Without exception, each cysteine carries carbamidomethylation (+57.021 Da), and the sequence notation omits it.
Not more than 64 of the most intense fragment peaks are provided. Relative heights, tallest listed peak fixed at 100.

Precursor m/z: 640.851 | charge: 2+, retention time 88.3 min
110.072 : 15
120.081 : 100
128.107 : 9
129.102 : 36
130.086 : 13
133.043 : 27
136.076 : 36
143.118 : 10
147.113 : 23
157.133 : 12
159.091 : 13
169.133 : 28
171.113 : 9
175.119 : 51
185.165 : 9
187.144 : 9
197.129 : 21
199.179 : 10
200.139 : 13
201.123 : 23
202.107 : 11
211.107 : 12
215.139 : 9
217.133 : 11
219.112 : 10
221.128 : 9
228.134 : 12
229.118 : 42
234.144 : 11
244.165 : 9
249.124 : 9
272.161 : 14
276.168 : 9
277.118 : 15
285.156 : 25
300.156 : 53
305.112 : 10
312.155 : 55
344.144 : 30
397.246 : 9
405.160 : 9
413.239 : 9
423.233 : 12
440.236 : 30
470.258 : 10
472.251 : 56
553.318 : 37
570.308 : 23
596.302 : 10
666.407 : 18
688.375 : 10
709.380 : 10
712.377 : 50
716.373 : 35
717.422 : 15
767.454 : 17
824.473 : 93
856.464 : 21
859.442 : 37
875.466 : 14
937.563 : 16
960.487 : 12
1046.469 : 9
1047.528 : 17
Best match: [Delta:H(2)C(2)]-VADIFLASQYK
Estimated confidence: 0.65
Close rivals: none
Fragment matches: 147.113 y(1) | 596.302 y(5) | 709.380 y(6) | 856.464 y(7) | 197.129 b(2) | 312.155 b(3) | 129.102 y(1)-H2O | 130.086 y(1)-NH3 | 169.133 a(2) | 272.161 int LAS | 300.156 int ADI | 120.081 imm(F) | 136.076 imm(Y)

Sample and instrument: Sampled organism(s): Mus musculus. Experimental condition: strain: C57BL/6; material: jejunum enterocytes. The sample was digested using trypsin. Fragmentation was carried out by HCD.